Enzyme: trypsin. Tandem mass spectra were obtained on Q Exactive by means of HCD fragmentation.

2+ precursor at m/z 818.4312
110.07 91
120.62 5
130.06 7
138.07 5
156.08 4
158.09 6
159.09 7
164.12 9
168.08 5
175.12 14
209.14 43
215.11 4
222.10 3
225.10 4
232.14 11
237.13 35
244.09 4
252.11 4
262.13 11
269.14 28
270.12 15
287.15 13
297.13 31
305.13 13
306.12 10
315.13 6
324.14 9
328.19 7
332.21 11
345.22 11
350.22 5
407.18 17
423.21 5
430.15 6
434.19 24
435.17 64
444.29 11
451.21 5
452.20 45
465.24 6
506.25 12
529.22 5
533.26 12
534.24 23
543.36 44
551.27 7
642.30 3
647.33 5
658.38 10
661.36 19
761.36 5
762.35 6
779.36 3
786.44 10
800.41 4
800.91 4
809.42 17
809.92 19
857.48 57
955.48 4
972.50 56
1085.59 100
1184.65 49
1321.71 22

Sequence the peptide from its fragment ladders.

The neutral mass of the precursor (m/z 818.4312, 2+) is 1634.848 Da.

y series, read from the C-terminus, starting from water plus a proton (19.018):
y1 175.12: +156.10 = R
y2 232.14: +57.02 = G
y3 345.22: +113.08 = L/I
y4 444.29: +99.07 = V
y5 543.36: +99.07 = V
y6 658.38: +115.02 = D
y7 786.44: +128.06 = Q
y8 857.48: +71.04 = A
y9 972.50: +115.02 = D
y10 1085.59: +113.09 = L/I
y11 1184.65: +99.06 = V
y12 1321.71: +137.06 = H
Intact peptide (MH+) less the final y ion: 314.15 = a gap consistent with Q + W

b ladder, starting at 1.007 for a proton, read from the N-terminus:
b? 452.20: +451.19 = an unassigned stretch
b? 551.27: +99.07 = V

These singly charged ions give only part of the sequence: [314.15]HVLDAQDVVLGR. I and L are not distinguished.

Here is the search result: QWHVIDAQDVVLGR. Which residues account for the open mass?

- QW: calculated 314.138, observed 314.15
The whole peptide comes to 1634.853 Da, against 1634.848 measured.

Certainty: very strong
Assigned peaks: 1085.59 = y10; 110.07 = imm(H); 435.17 = b3-NH3; 857.48 = y8; 972.50 = y9; 1184.65 = y11; 452.20 = b3; 543.36 = y5; 209.14 = int. HV-CO; 237.13 = int. HV; 297.13 = b2-H2O; 434.19 = b3-H2O; 534.24 = b4-NH3; 1321.71 = y12; 661.36 = y12^2+; 809.92 = parent-NH3^2+; 809.42 = parent-H2O^2+; 175.12 = y1; 287.15 = a2; 533.26 = b4-H2O; 232.14 = y2; 345.22 = y3; 444.29 = y4; 658.38 = y6; 786.44 = y7; 324.14 = int. WH; 328.19 = y3-NH3; 159.09 = imm(W); 551.27 = b4; 762.35 = b6-NH3; 315.13 = int. DAQ; 465.24 = int. HVID; 430.15 = int. DAQD; 158.09 = y1-NH3; 761.36 = b6-H2O; 423.21 = int. WHV; 647.33 = b5-NH3; 350.22 = int. HVI; 215.11 = y2-NH3; 244.09 = int. QD; 955.48 = y9-NH3